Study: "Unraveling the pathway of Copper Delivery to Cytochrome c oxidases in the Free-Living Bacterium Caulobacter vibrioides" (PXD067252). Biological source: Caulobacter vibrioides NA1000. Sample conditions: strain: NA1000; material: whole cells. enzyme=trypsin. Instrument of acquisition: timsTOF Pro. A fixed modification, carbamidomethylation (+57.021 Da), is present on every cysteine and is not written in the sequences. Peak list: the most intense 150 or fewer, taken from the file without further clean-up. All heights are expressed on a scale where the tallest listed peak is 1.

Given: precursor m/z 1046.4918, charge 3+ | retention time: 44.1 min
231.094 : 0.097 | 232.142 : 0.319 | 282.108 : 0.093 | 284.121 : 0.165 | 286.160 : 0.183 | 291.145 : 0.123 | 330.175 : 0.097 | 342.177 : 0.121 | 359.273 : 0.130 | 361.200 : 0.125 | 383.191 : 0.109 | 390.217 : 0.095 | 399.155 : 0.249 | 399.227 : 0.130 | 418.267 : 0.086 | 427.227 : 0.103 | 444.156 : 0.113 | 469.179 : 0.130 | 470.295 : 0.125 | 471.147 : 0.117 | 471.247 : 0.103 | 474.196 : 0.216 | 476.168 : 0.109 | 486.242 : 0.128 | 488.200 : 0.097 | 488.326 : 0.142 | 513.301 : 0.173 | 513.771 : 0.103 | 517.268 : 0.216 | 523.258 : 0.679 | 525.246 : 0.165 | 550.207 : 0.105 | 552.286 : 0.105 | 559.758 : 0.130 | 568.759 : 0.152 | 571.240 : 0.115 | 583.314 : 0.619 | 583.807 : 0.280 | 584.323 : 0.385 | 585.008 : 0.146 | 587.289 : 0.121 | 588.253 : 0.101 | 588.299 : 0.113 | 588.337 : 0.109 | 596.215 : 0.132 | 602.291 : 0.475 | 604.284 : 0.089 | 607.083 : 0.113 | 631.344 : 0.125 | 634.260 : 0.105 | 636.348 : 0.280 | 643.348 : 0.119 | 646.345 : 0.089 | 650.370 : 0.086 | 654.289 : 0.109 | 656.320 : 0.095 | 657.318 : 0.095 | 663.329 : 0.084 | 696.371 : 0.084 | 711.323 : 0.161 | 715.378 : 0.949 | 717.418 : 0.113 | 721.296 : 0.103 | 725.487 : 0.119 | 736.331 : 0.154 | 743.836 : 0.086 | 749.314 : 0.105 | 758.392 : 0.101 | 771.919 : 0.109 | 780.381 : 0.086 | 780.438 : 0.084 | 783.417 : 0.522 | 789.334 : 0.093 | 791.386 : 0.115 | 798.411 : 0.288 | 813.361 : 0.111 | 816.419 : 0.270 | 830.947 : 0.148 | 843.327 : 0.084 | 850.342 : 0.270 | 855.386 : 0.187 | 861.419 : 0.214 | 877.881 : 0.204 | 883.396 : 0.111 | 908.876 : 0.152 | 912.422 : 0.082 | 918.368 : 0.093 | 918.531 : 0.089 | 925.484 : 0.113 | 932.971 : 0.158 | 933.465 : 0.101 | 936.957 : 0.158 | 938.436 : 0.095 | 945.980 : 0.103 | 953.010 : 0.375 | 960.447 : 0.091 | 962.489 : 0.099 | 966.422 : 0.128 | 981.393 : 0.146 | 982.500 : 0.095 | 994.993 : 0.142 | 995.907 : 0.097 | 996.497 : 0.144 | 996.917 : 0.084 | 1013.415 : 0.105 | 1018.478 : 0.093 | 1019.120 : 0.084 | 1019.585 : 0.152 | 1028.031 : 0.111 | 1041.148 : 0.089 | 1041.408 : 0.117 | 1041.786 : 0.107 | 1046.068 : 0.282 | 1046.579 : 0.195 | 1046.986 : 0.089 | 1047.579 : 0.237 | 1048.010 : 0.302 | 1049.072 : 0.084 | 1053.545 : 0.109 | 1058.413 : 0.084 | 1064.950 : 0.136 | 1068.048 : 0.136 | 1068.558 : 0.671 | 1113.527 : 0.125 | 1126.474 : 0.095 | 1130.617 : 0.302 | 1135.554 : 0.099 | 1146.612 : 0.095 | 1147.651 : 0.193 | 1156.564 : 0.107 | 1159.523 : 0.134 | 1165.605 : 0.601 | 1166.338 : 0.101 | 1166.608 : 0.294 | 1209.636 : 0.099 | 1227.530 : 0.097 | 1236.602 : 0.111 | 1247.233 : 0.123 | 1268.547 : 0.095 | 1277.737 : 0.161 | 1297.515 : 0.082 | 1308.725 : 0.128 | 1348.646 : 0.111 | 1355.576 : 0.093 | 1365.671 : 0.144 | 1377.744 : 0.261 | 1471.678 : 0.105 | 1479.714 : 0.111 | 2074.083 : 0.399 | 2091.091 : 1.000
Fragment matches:
- 232.142: y2
- 383.191: PGEV internal
- 523.258: y4
- 552.286: FLYQ internal
- 583.314: y10 2+
- 636.348: y5
- 643.348: b8
- 696.371: b9-H2O
- 783.417: y6
- 861.419: b10
- 1068.558: y9
- 1165.605: y10
- 1166.608: y10 isotope
- 1348.646: y12-NH3
- 1365.671: y12
Suggested sequence: AIAAGASTAM[Oxidation]MGSMFAGTEEAPGEVFLYQGR
Reliability: strong
Next best: none
PTMs: oxidation on M10
Matched intensity: 19%
Bonds covered: 9 of 30
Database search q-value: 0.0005
Observed mass: 3136.454 Da